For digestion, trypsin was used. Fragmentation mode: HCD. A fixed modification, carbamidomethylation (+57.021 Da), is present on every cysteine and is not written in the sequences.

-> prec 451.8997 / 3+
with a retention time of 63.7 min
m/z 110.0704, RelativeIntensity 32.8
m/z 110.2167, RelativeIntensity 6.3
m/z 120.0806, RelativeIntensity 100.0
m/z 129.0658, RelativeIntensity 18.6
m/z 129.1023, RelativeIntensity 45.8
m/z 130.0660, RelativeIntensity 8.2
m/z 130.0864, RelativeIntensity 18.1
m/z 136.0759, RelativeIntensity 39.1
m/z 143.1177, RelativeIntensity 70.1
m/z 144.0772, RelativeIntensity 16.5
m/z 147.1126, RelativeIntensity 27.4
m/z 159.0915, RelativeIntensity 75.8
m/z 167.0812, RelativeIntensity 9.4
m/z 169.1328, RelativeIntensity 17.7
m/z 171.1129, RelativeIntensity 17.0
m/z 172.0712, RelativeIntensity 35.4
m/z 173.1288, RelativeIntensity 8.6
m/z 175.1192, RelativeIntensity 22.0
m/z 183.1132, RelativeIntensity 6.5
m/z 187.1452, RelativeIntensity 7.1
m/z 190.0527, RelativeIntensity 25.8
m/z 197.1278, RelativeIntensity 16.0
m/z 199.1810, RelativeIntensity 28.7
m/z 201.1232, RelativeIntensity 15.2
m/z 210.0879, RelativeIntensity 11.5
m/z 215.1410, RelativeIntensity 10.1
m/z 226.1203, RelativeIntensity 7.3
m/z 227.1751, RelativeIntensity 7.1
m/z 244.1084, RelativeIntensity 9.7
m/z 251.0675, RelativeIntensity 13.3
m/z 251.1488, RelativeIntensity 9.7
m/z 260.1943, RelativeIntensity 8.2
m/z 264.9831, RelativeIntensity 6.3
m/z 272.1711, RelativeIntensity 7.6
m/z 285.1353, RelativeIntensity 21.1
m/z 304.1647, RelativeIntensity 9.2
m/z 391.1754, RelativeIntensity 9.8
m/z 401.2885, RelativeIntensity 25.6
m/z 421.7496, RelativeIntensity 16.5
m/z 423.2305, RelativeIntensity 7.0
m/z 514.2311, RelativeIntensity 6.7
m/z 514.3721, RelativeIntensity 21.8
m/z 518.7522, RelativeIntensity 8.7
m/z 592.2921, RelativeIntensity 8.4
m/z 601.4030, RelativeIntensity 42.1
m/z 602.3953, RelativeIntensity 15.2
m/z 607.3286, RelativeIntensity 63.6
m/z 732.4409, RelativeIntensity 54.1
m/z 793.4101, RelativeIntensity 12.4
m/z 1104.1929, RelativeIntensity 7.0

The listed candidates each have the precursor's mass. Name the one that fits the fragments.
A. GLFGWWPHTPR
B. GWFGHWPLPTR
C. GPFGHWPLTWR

Choice A (GLFGWWPHTPR).

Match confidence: confident, 99%
Annotated peaks:
- 110.0704: Imm-H
- 120.0806: Imm-F
- 143.1177: a2
- 159.0915: Imm-W
- 171.1129: b2
- 175.1192: y1
- 272.1711: y2
- 304.1647: y5^2+
- 391.1754: int. FGW
- 518.7522: y8^2+
- 592.2921: y9^2+
- 607.3286: y5
- 793.4101: y6